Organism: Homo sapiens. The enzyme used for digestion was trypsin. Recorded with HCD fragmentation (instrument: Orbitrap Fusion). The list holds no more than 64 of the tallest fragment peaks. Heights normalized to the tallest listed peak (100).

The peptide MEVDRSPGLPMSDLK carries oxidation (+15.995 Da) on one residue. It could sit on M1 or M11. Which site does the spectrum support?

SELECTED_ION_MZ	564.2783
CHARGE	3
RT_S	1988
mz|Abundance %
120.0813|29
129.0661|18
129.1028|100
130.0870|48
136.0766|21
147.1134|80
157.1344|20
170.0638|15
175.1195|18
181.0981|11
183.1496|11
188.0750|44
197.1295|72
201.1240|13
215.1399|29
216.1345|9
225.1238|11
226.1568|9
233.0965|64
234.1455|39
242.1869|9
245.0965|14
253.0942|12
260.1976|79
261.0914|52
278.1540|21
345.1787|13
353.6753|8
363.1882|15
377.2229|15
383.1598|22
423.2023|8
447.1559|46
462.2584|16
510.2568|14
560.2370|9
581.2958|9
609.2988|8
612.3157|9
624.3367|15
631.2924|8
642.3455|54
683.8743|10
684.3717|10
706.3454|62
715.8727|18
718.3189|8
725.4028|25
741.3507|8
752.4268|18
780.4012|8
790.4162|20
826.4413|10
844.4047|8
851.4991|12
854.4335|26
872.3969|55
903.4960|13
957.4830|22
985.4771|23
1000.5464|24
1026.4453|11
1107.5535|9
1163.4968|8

site: M11 | peptide: MEVDRSPGLPM[Oxidation]SDLK. The ions b2 at 261.0914, y6 at 706.3454 and b8 at 872.3969 fit M11 and not M1.

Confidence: 0.99
Ion assignments: 129.1028 y1-18, 147.1134 y1, 260.1976 y2, 233.0965 a2, 706.3454 y6, 872.3969 b8, 642.3455 y6-64, 261.0914 b2, 130.0870 y1-17, 447.1559 PM[Oxidation]SD internal, 985.4771 b9, 957.4830 a9, 715.8727 y13^2, 462.2584 y4, 684.3717 y13-64^2+i, 683.8743 y13-64^2, 242.1869 y2-18, 560.2370 PM[Oxidation]SDL internal, 609.2988 y5, 844.4047 a8, 718.3189 b6, 631.2924 b5, 780.4012 y14^2, 353.6753 y6^2